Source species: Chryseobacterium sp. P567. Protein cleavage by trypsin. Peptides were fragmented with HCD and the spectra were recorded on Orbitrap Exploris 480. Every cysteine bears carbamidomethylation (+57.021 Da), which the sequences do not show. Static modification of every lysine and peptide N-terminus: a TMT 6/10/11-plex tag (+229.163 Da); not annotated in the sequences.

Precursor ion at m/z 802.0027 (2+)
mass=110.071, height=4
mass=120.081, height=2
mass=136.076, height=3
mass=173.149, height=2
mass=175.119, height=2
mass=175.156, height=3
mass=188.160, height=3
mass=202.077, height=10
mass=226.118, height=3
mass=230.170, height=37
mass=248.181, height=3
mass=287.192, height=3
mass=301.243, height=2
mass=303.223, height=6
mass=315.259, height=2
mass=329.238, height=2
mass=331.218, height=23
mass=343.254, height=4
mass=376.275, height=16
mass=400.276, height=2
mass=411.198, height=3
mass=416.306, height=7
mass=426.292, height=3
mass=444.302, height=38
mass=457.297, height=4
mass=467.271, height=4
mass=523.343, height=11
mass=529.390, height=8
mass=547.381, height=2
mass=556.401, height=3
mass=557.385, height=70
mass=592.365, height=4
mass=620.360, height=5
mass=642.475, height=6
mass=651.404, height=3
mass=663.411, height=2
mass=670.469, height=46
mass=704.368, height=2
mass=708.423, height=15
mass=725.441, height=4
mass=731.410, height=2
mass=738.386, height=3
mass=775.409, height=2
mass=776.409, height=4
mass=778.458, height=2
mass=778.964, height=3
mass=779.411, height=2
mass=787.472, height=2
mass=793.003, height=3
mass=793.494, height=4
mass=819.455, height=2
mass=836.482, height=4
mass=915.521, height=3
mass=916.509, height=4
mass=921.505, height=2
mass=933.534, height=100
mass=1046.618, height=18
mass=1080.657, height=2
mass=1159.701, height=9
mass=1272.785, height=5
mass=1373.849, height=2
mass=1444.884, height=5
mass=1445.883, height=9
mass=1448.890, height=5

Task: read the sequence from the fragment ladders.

The precursor at m/z 802.0027, charge 2+, has a neutral mass of 1601.991 Da.

y series, C-terminal end first, starting from the mass of water plus a proton (19.018):
y1 376.275: +357.257 = K(+229.16)
y2 523.343: +147.068 = F
y3 651.404: +128.061 = Q
y4 708.423: +57.019 = G
y5 836.482: +128.059 = Q
y6 933.534: +97.052 = P
y7 1046.618: +113.084 = L/I
y8 1159.701: +113.083 = L/I
y9 1272.785: +113.084 = L/I
How far from the last y ion to MH+? 330.21 = T with the terminal +229.16

b ladder, starting at 1.007 for a proton, read from the N-terminus:
b1 331.218: +330.211 = T with the terminal +229.16
b2 444.302: +113.084 = L/I
b3 557.385: +113.083 = L/I
b4 670.469: +113.084 = L/I
b? 1080.657: +410.188 = residues not identified by this step
Taking water and the last b ion from MH+ leaves 504.33 = a gap consistent with F + K(+229.16)

matched_peptide = TIIIPQGQFK; calculated_mass = 1601.991 Da. Note that the steps do not separate L from I.

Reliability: 0.99
Peak identities: 120.081 [Imm-F]; 226.118 [internal PQ]; 230.170 [intact tag]; 303.223 [a1]; 331.218 [b1]; 376.275 [y1]; 411.198 [internal PQGQ]; 416.306 [a2]; 426.292 [b2-H2O]; 444.302 [b2]; 467.271 [y6^2+]; 523.343 [y2]; 529.390 [a3]; 557.385 [b3]; 642.475 [a4]; 651.404 [y3]; 670.469 [b4]; 708.423 [y4]; 793.003 [prec-H2O^2+]; 793.494 [prec-NH3^2+]; 819.455 [y5-NH3]; 836.482 [y5]; 916.509 [y6-NH3]; 933.534 [y6]; 1046.618 [y7]; 1080.657 [b8]; 1159.701 [y8]; 1272.785 [y9]